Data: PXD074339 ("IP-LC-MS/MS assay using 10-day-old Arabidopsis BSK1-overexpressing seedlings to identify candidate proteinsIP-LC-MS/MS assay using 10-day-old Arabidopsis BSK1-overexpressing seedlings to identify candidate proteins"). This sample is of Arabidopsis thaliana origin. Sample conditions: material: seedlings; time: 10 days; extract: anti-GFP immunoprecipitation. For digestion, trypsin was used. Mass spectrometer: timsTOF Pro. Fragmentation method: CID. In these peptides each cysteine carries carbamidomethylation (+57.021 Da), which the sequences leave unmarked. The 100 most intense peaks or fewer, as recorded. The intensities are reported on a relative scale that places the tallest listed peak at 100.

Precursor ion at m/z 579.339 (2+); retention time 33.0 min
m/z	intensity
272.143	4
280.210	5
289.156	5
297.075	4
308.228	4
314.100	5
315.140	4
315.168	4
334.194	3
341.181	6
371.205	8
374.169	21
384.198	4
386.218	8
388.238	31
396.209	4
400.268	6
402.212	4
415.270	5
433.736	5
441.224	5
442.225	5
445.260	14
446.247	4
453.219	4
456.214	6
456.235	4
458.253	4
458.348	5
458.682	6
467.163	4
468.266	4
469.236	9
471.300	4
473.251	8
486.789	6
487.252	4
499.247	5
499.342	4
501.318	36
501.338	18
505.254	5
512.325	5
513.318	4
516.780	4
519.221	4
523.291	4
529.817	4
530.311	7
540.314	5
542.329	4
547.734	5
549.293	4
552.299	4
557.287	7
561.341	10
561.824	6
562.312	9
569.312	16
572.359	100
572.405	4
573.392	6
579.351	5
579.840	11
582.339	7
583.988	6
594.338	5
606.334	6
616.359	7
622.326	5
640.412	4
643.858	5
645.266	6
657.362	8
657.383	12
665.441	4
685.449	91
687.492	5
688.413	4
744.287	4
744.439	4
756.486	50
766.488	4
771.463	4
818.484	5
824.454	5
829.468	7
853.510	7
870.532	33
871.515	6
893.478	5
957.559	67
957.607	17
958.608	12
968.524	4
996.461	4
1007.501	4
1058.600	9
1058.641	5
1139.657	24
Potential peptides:
1. VTSNALALVNR, 0.99
PTMs: none
Elemental formula: C49H88N16O16
Monoisotopic mass: 1156.6564 Da
Share of listed intensity explained: 49%
Cleavages seen: 8 of 10
Neutral mass: 1156.663 Da
Residues the ladder does not order: V9-R11
Annotation:
388.238 y3
501.318 y4
572.359 y5
685.449 y6
756.486 y7
870.532 y8
957.559 y9
1058.600 y10
529.817 y10²⁺
657.362 b7
272.143 y2-NH3
371.205 y3-NH3
853.510 y8-NH3
384.198 b4-H2O
456.214 b5-NH3
374.169 int. TSNA